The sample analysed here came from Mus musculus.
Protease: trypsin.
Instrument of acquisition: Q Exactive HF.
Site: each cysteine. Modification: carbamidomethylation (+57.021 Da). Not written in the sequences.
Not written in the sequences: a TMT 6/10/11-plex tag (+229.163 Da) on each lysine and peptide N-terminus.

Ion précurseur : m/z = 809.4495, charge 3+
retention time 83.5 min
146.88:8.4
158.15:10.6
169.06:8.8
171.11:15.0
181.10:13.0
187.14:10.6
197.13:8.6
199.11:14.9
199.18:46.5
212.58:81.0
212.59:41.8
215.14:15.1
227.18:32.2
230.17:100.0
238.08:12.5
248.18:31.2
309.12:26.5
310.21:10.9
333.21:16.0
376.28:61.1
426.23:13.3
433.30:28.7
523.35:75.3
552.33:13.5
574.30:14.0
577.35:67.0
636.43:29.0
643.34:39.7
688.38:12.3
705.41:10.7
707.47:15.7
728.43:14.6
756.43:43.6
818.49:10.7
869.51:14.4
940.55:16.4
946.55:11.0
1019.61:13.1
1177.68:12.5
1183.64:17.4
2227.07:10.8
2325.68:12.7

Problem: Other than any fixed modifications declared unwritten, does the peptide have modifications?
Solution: None to report.

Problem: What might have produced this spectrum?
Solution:
  GPVCLLAGGEPTVQLQGSGK (confidence 90%)

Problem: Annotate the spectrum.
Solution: 376.28 = y1; 433.30 = y2; 577.35 = y4; 705.41 = y5; 818.49 = y6; 946.55 = y7; 643.34 = b4; 756.43 = b5; 869.51 = b6; 940.55 = b7; 1183.64 = b10; 688.38 = y5-17; 728.43 = a5; 426.23 = PTVQ internal; 230.17 = cleaved tag

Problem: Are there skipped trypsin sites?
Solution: Zero missed sites.

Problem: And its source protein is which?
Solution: Glycerate kinase (Glyctk, Q8QZY2), residues 400 to 419.

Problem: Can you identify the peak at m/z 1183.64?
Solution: Ion: b10. m/z: 1183.64. Corresponds to the first 10 residues (GPVCLLAGGE), charge 1+.

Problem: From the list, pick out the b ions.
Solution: b4, b5, b6, b7 and b10.